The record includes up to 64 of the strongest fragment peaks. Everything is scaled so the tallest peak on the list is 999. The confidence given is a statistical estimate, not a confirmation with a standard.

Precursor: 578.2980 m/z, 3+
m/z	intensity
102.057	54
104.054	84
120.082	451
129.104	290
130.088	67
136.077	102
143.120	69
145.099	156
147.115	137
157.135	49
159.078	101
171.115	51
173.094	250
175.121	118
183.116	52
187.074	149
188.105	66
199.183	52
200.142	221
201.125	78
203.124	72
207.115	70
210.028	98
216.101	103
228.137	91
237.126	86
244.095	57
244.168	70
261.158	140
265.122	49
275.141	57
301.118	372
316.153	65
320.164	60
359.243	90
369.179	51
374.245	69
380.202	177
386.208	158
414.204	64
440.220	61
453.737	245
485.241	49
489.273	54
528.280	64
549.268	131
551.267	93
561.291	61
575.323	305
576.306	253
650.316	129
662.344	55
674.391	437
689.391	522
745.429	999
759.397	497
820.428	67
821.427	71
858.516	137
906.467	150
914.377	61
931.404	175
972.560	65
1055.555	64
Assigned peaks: 689.391 y_6, 129.104 y_1-18, 576.306 y_5, 931.404 b_8, 261.158 y_2, 147.115 y_1, 104.054 M immonium, 374.245 y_3, 130.088 y_1-17, 914.377 b_8-17, 102.057 E immonium, 489.273 y_4
Likeliest peptide: MKENAENNILSDINK
Confidence in the match: firm
Molecular formula: C71H121N21O27S | Monoisotopic mass: 1731.8461 Da | Mass error: +15.0 ppm | Bonds covered: 7 of 14 | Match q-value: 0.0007 | Protein match: Uncharacterized protein (C122C_1130, A0ABM9UZH9) | Species: Leuconostoc gasicomitatum | Measured neutral mass: 1731.872 Da | Order not shown by the fragments: M1-N8

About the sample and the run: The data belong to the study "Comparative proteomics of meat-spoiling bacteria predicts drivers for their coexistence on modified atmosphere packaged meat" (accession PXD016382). Conditions of this sample: material: bacterial cells; medium: meat simulation medium; time: exponential growth phase. Protease: trypsin. Instrument: Q Exactive HF-X; fragmentation: HCD.